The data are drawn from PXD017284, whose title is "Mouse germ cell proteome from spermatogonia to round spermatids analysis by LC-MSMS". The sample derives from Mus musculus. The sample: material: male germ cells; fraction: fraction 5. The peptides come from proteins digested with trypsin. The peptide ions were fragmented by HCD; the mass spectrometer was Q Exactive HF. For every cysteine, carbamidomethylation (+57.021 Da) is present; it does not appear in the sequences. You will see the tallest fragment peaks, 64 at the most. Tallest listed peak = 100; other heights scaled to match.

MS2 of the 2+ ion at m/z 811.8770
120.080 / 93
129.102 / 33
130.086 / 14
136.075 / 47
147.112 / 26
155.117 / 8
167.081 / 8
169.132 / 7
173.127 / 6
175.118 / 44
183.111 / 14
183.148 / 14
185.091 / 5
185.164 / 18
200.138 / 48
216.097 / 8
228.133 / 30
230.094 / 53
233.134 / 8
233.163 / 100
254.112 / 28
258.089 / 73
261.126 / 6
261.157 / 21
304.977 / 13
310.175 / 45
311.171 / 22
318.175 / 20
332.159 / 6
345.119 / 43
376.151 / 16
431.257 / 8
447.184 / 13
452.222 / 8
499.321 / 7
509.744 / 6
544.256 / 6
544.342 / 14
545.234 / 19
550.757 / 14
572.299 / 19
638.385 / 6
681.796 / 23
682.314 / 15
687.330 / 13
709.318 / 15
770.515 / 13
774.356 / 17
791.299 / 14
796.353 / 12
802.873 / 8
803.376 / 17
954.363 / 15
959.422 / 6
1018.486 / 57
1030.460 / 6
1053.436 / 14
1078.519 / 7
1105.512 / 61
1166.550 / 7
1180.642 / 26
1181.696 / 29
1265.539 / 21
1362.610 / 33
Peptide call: FIPCSPFSDYVYK
Posterior probability: 0.99
Mods: only the fixed ones
Calculated mass: 1621.7487 Da
Matched intensity: 60%
Bond coverage: 9 of 12
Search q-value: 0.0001
Protein: Dihydropyrimidinase-related protein 3 (Dpysl3, Q62188)
Position in protein: 468-480
Organism: Mus musculus
Observed mass: 1621.739 Da
Ion assignments: {"120.080": "immonium F", "129.102": "y1-H2O", "130.086": "y1-NH3", "136.075": "immonium Y", "147.112": "y1", "167.081": "internal SP-H2O", "185.091": "internal SP", "230.094": "internal PC-CO", "233.163": "a2", "258.089": "internal PC", "261.157": "b2", "310.175": "y2", "332.159": "internal SPF", "345.119": "internal PCS", "447.184": "internal PFSD", "509.744": "y8++", "544.256": "y9-H2O++", "572.299": "y4", "681.796": "y11++", "687.330": "y5", "709.318": "internal PFSDYV", "774.356": "y6", "802.873": "p-H2O++", "1018.486": "y8", "1105.512": "y9", "1265.539": "y10", "1362.610": "y11"}